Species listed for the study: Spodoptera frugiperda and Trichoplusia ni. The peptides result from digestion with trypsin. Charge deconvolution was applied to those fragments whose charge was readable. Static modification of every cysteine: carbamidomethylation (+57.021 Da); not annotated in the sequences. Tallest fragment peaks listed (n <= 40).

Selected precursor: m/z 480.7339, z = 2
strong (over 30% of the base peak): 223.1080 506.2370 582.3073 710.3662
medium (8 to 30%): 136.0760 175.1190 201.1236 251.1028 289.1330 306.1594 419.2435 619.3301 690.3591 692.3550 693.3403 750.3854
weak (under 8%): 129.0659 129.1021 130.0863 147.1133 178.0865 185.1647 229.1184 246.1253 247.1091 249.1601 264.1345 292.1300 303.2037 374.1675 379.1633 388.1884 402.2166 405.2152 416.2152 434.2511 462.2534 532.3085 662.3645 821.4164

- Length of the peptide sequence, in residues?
  7 residues in total.

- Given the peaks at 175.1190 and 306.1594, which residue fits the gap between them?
  The peaks are 131.0404 apart, matching methionine (M) with residue mass 131.0405.

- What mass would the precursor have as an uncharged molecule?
  959.453 Da, the result of (m/z minus 1.00728) times 2.

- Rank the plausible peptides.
  SYQYIMR (0.99)

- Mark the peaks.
  a2 (223.1080), y5 (710.3662), y4 (582.3073), y5-NH3 (693.3403), y3 (419.2435), imm Y (136.0760), y1 (175.1190), y2 (306.1594), b2 (251.1028), y2-NH3 (289.1330), internal YQ (292.1300), b3 (379.1633), internal YQ-CO (264.1345), y3-NH3 (402.2166), internal QYI (405.2152)

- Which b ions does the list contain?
  b2 and b3.

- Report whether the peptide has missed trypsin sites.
  None.